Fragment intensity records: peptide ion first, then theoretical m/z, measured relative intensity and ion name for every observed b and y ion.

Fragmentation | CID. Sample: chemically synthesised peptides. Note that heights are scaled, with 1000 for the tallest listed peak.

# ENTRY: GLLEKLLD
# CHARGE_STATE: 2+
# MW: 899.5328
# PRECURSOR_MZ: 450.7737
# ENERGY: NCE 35
Ion m/z;rel. int.;assignment
134.045;110;y1
171.113;270;b2
244.658;20;y4++
247.129;110;y2
284.197;210;b3
309.179;20;y5++
360.213;60;y3
365.721;860;y6++
384.255;200;b7++
413.239;110;b4
422.263;40;y7++
488.308;180;y4
541.334;30;b5
617.350;590;y5
654.419;140;b6
730.435;1000;y6
767.503;720;b7

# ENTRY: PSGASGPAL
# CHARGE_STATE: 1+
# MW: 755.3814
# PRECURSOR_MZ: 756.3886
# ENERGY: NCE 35
Ion m/z;rel. int.;assignment
242.114;123;b3
300.192;523;y3
313.151;554;b4
357.213;323;y4
400.183;446;b5
444.245;815;y5
457.204;354;b6
515.282;138;y6
554.257;308;b7
572.304;508;y7
625.294;1000;b8
659.336;277;y8

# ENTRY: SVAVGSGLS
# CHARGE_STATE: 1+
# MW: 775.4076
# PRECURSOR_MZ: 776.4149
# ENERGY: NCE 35
Ion m/z;rel. int.;assignment
258.145;14;b3
357.213;28;b4
363.187;28;y4
414.235;141;b5
420.209;183;y5
501.267;169;b6
519.277;549;y6
558.288;113;b7
590.314;493;y7
671.372;1000;b8

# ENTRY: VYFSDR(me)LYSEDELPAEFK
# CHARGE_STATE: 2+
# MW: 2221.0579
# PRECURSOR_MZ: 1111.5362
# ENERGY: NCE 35
Ion m/z;rel. int.;assignment
423.224;70;y3
494.261;40;y4
497.239;30;b4
573.285;40;b9++
591.314;1000;y5
612.266;20;b5
637.806;10;b10++
695.320;40;b11++
704.398;120;y6
720.848;40;y12++
782.383;30;b6
805.907;550;y13++
816.383;60;b13++
833.440;350;y7
863.420;40;y14++
895.467;120;b7
900.428;20;b15++
948.467;100;y8
964.949;30;b16++
980.470;30;y16++
1038.484;40;b17++
1058.531;280;b8
1062.002;30;y17++
1077.510;70;y9
1145.563;70;b9
1164.542;120;y10
1274.605;110;b10
1327.605;30;y11
1389.632;540;b11
1518.675;350;b12
1631.759;740;b13
1799.849;50;b15
1928.891;150;b16

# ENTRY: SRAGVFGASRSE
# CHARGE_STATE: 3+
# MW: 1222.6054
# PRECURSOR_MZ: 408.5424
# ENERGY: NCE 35
Ion m/z;rel. int.;assignment
148.060;50;y1
235.092;100;y2
236.137;30;b5++
239.616;20;y4++
244.140;10;b2
275.135;190;y5++
303.646;540;y6++
309.672;760;b6++
315.178;40;b3
338.182;460;b7++
372.199;20;b4
373.701;730;b8++
377.180;800;y7++
391.194;170;y3
417.217;110;b9++
471.267;660;b5
478.226;1000;y4
490.743;20;y10++
495.267;250;b10++
538.783;200;b11++
549.263;300;y5
606.284;640;y6
618.336;580;b6
675.357;120;b7
746.394;10;b8
753.353;20;y7

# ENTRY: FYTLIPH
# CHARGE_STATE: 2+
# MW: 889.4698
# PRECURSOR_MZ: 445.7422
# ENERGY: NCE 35
Ion m/z;rel. int.;assignment
253.130;120;y2
311.139;480;b2
366.214;120;y3
372.208;40;y6++
412.187;120;b3
479.298;120;y4
525.271;40;b4
580.345;1000;y5

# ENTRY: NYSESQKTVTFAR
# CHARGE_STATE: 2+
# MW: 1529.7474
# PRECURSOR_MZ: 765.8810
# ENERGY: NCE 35
Ion m/z;rel. int.;assignment
246.156;40;y2
278.114;200;b2
347.698;120;y6++
365.146;70;b3
393.224;130;y3
419.190;10;b7++
475.775;60;y8++
494.272;620;y4
519.291;120;y9++
569.772;10;b10++
581.220;60;b5
583.812;120;y10++
593.341;420;y5
627.328;1000;y11++
643.307;20;b11++
678.825;30;b12++
694.388;970;y6
709.279;480;b6
822.483;520;y7
837.374;60;b7
938.421;120;b8
950.542;300;y8
1037.490;860;b9
1138.537;40;b10
1166.616;270;y10
1253.648;430;y11
1285.606;30;b11
1356.643;40;b12

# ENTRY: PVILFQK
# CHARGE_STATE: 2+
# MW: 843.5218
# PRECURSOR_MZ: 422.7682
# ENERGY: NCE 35
Ion m/z;rel. int.;assignment
147.113;40;y1
197.128;330;b2
275.171;20;y2
310.213;160;b3
535.324;240;y4
570.365;50;b5
648.408;1000;y5
698.424;30;b6
747.476;110;y6

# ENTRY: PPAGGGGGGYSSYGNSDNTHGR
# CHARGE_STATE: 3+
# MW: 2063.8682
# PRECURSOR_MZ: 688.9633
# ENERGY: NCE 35
Ion m/z;rel. int.;assignment
232.140;173;y2
266.150;20;b3
292.649;143;y5++
323.171;10;b4
350.162;31;y6++
369.199;255;y3
380.193;20;b5
393.678;122;y7++
437.214;20;b6
450.700;143;y8++
470.247;357;y4
479.210;337;y9++
494.236;51;b7
551.257;112;b8
560.742;428;y10++
584.290;326;y5
604.258;296;y11++
608.279;316;b9
647.774;255;y12++
699.317;316;y6
729.306;41;y13++
757.816;20;y14++
771.342;449;b10
786.349;449;y7
814.838;41;y16++
843.349;71;y17++
858.374;306;b11
871.859;61;y18++
900.392;684;y8
917.375;316;b20++
935.889;265;y20++
945.406;561;b12
957.413;1000;y9
984.415;275;y21++
1108.469;173;b13
1120.477;173;y10
1165.491;102;b14
1207.509;82;y11
1279.534;61;b15
1294.541;31;y12
1481.593;92;b17
1696.683;20;b19

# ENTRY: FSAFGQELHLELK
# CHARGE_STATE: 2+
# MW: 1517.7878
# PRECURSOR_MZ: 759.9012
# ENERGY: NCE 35
Ion m/z;rel. int.;assignment
260.197;190;y2
306.145;80;b3
389.239;110;y3
453.213;30;b4
502.324;340;y4
505.287;20;y8++
510.235;30;b5
533.798;70;y9++
607.332;580;y10++
630.306;40;b11++
638.293;50;b6
639.382;490;y5
642.851;750;y11++
686.848;330;b12++
752.466;280;y6
767.336;20;b7
880.420;90;b8
881.509;480;y7
1009.568;240;y8
1017.479;280;b9
1066.589;1000;y9
1130.563;260;b10
1213.658;250;y10
1259.605;560;b11
1284.695;100;y11
1371.727;20;y12
1372.690;260;b12

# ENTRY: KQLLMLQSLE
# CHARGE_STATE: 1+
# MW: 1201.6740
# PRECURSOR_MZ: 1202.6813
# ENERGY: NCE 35
Ion m/z;rel. int.;assignment
370.245;10;b3
483.329;40;b4
614.369;130;b5
720.360;10;y6
727.453;250;b6
833.444;20;y7
855.512;350;b7
942.544;290;b8
946.528;20;y8
1055.628;1000;b9
1074.586;40;y9

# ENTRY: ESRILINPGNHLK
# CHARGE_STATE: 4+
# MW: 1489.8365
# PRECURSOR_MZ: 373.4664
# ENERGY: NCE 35
Ion m/z;rel. int.;assignment
147.113;130;y1
171.104;50;y4+++
187.095;40;b3++
199.132;100;y3++
217.082;50;b2
222.462;60;y6+++
243.637;30;b4++
256.153;20;y4++
260.197;230;y2
284.664;40;y5++
298.171;210;y8+++
300.179;40;b5++
333.190;920;y6++
335.866;170;y9+++
390.212;860;y7++
397.256;40;y3
411.223;70;b11+++
425.595;70;y11+++
446.754;1000;y8++
448.918;90;b12+++
454.605;90;y12+++
462.269;20;b8++
486.267;80;b4
503.296;260;y9++
511.299;230;y4
559.838;40;y10++
568.320;10;y5
599.351;70;b5
665.373;80;y6

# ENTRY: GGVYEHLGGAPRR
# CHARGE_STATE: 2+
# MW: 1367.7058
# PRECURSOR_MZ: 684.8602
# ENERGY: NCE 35
Ion m/z;rel. int.;assignment
214.119;40;b3
307.180;10;y6++
363.722;40;y7++
377.182;30;b4
407.198;10;b8++
428.273;110;y3
432.252;1000;y8++
471.227;10;b10++
496.773;130;y9++
499.310;40;y4
506.225;50;b5
556.331;150;y5
578.305;230;y10++
597.804;310;b12++
613.353;460;y6
627.839;120;y11++
643.283;450;b6
656.349;150;y12++
726.437;190;y7
756.367;840;b7
813.389;190;b8
863.496;160;y8
870.410;150;b9
941.448;430;b10
992.538;40;y9
1038.500;20;b11
1155.602;10;y10
1194.601;690;b12